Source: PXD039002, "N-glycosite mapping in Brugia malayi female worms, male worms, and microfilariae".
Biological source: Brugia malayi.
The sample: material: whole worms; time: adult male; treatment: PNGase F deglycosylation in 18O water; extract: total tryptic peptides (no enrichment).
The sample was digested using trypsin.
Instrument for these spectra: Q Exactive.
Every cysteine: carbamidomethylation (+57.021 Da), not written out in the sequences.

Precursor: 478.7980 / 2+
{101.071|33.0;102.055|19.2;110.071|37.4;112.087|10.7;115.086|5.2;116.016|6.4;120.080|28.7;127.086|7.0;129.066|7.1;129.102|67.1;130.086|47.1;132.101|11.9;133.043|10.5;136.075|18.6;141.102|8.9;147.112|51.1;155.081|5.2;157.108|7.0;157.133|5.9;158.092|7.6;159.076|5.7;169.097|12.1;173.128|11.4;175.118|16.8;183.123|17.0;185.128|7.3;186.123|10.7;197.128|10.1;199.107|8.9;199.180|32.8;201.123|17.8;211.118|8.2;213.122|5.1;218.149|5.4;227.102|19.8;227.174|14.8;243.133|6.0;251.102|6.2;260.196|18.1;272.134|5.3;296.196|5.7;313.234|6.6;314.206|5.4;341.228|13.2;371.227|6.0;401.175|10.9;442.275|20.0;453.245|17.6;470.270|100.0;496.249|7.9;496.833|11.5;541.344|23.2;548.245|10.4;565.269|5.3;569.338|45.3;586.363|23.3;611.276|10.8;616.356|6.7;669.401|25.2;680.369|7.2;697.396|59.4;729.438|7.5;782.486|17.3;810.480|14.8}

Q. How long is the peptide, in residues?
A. Residues: 8.

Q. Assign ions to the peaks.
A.
m/z 470.270: b4
m/z 129.102: y1-H2O
m/z 697.396: b6
m/z 147.112: y1
m/z 130.086: y1-NH3
m/z 569.338: b5
m/z 101.071: imm(Q)
m/z 669.401: a6
m/z 541.344: a5
m/z 442.275: a4
m/z 102.055: imm(E)
m/z 260.196: y2
m/z 453.245: b4-NH3
m/z 782.486: a7
m/z 810.480: b7
m/z 341.228: b3
m/z 112.087: imm(R-NH3)
m/z 211.118: b2-NH3
m/z 680.369: b6-NH3
m/z 313.234: a3
m/z 371.227: y3-NH3

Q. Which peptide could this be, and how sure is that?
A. RALEVQIK
Est. probability: 99%
Other candidates: none close

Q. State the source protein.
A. BMA-MYO-3 (Bma-myo-3, A0A1P6BIP7), residues 1798 to 1805.